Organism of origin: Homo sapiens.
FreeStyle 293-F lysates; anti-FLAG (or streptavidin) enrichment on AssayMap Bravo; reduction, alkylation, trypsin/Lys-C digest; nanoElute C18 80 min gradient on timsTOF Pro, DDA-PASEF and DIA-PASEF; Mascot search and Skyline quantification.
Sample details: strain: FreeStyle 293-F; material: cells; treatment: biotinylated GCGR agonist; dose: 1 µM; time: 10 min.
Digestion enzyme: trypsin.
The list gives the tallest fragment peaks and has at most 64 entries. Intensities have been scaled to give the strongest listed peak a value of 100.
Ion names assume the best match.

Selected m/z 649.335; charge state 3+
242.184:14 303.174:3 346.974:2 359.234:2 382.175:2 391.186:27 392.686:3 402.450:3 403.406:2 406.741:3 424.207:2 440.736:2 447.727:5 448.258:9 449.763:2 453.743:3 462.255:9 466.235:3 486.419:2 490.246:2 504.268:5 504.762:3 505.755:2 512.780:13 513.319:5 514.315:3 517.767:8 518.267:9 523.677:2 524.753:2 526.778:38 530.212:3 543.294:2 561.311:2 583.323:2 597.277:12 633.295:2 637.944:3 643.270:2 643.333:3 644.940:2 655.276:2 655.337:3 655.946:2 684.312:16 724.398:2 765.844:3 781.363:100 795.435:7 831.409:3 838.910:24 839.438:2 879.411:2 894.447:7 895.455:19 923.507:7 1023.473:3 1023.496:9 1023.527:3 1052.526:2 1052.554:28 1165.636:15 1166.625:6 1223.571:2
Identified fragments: none
Interpretation: no reliable match